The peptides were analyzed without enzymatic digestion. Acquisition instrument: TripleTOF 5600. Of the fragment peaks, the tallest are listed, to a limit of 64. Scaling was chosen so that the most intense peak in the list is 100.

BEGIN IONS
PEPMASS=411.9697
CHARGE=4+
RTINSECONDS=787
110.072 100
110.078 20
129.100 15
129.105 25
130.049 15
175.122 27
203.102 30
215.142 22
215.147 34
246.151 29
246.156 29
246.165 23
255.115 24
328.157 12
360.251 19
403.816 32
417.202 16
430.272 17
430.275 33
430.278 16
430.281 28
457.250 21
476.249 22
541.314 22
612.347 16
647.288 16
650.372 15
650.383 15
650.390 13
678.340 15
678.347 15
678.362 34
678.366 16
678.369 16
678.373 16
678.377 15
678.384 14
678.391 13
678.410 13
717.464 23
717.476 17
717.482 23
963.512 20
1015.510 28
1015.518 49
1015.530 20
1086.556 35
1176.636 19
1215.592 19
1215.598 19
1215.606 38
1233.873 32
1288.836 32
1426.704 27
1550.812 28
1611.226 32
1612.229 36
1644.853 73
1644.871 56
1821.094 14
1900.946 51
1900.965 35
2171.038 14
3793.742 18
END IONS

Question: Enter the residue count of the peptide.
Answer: Residue count: 15.

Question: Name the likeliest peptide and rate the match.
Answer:
1) DRVAVHHAEAEALAR (very strong)

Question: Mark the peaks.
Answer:
imm H: 110.072
y1: 175.122
y2: 246.156
b2-NH3: 255.115
y4: 430.278
b5: 541.314
y6-H2O: 612.347
a6: 650.372
y13-H2O++: 678.362
b6: 678.369
b9: 1015.510
b10: 1086.556
b11: 1215.592
precursor: 1644.871